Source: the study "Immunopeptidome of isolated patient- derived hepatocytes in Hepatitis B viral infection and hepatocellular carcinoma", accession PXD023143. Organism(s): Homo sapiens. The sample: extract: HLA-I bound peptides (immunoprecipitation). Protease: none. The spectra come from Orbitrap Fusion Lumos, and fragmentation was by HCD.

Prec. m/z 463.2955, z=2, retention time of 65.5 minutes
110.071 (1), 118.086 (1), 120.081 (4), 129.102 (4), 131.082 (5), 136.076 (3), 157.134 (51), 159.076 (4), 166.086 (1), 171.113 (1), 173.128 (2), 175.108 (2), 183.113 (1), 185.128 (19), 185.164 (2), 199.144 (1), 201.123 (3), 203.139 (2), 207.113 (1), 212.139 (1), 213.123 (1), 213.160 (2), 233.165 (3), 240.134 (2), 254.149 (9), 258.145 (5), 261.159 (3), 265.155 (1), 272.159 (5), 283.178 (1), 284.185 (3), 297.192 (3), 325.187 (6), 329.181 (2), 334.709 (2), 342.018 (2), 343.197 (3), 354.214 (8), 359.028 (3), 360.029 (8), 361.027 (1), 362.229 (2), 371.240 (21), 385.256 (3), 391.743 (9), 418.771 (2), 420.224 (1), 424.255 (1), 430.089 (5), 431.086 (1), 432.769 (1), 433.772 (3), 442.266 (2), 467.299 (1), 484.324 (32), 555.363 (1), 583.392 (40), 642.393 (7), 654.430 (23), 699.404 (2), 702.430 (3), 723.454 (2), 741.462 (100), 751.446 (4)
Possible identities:
1. ALSAVLPRV	near certain
Molecular formula: C42H76N12O11 | Precursor error: +0.9 ppm | Share of listed intensity explained: 79% | Backbone bonds with an ion: 6 of 8 | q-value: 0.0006 | Order not shown by the fragments: A1-L2, P7-R8
Labelled peaks: y1 at 118.086, int(SA-CO) at 131.082, a2 at 157.134, int(SA) at 159.076, int(AV) at 171.113, int(LS-CO) at 173.128, int(LS-H2O) at 183.113, b2 at 185.128, int(VL-CO) at 185.164, int(LS) at 201.123, int(VL) at 213.160, int(SAV-H2O) at 240.134, b3-H2O at 254.149, int(SAV) at 258.145, b3 at 272.159, b4-H2O at 325.187, b4 at 343.197, y3-NH3 at 354.214, y7-H2O++ at 362.229, y3 at 371.240, y8-H2O++ at 418.771, b5-H2O at 424.255, b5 at 442.266, y4-NH3 at 467.299, y4 at 484.324, y5 at 583.392, y6 at 654.430, y7-H2O at 723.454, y7 at 741.462